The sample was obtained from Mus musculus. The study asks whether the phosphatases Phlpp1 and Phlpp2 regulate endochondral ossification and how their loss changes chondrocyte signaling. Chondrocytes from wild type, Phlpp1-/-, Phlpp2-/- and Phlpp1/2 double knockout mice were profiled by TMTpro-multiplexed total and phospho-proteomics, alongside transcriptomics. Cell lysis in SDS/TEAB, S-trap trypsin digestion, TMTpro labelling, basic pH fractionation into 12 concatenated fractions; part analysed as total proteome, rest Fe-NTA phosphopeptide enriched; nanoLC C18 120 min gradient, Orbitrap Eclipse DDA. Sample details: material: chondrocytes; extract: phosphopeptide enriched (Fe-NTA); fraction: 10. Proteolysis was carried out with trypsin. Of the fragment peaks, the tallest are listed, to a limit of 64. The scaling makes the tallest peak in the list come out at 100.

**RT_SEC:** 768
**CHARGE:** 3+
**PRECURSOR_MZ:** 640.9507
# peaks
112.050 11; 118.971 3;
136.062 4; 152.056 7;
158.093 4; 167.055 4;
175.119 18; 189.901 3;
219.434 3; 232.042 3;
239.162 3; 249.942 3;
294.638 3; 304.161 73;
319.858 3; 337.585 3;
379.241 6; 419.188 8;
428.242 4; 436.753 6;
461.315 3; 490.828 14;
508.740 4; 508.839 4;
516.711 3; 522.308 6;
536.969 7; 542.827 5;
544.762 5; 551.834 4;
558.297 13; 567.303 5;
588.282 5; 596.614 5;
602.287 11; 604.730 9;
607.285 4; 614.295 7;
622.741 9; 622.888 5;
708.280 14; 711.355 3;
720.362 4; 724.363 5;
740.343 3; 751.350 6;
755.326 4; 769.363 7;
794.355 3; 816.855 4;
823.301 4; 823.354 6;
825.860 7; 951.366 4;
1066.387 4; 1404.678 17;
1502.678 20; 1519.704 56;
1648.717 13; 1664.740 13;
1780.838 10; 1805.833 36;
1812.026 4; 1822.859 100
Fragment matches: 158.09 [y(1)-NH3], 175.12 [y(1)], 304.16 [y(2)], 379.24 [b(4)-H3PO4++], 419.19 [y(3)], 436.75 [b(5)-H3PO4++], 461.32 [b(1)], 558.30 [b(7)-H3PO4++], 607.29 [b(7)++], 708.28 [y(6)], 823.30 [y(7)], 951.37 [y(8)], 1066.39 [y(9)], 1404.68 [b(10)-H3PO4], 1519.70 [b(11)-H3PO4]
Leading candidate: [TMTpro]-RAS[Phospho]RDQDSSDDER [99%]
Modified residues: a TMTpro tag on the N-terminus and phosphorylation on S3
Calculated mass: 1919.8295 Da
Error: +0.4 ppm
Matched intensity: 36%
Cleavages seen: 8 of 12
Protein: DDB1- and CUL4-associated factor 8 (Dcaf8, Q8N7N5)
Protein's organism: Mus musculus
Residues whose order the peaks leave open: A2-R4, S8-D10